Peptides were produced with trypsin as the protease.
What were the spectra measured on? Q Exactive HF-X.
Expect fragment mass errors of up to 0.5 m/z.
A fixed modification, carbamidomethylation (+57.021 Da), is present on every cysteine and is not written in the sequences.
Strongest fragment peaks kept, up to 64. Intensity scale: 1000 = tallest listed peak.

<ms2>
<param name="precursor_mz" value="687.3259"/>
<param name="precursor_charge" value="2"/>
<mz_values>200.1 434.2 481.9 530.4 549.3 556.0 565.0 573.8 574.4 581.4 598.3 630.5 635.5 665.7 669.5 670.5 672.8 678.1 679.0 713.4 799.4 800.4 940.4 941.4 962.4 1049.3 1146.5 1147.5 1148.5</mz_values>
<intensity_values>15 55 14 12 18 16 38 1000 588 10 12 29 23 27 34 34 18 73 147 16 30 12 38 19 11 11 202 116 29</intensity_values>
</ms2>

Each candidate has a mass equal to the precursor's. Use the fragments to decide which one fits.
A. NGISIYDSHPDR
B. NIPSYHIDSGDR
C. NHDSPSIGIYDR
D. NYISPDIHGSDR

Result: B, NIPSYHIDSGDR.

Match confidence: 0.99
Annotated peaks:
200.1  a2
434.2  y4
549.3  y5
565.0  y10-H2O^2
573.8  y10^2
630.5  y11^2
799.4  y7
800.4  y7+i
940.4  b8
941.4  b8+i
1146.5  y10
1147.5  y10+i